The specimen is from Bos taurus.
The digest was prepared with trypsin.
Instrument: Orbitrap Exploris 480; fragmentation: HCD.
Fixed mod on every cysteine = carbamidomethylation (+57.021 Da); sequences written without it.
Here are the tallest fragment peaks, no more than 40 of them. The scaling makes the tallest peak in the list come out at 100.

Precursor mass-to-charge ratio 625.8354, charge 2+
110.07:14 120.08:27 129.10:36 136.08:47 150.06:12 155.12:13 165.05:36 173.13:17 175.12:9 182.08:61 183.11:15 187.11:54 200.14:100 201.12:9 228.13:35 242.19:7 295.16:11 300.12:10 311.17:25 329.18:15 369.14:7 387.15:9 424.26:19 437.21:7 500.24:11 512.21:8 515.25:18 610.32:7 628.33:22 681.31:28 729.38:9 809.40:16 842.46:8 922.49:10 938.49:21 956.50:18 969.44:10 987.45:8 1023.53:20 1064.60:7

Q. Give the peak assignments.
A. 182.08 y1+; 295.16 y2+; 681.31 y6+; 809.40 y7+; 922.49 y8+; 1023.53 y9+; 228.13 b2+; 329.18 b3+; 956.50 b9+; 311.17 b3-H2O+; 424.26 b4-H2O+; 938.49 b9-H2O+; 200.14 a2+; 173.13 int SL-CO; 183.11 int SL-H2O; 201.12 int SL; 242.19 int LK; 300.12 int PDS; 387.15 int PDSS; 500.24 int PDSSL; 136.08 immonium Y

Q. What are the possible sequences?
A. NLTLKPDSSLY (0.99)

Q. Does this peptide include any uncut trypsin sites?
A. It has none.

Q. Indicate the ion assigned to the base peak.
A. What appears at m/z 200.14 is a2+, namely the first 2 residues (NL), charge 1+, minus CO.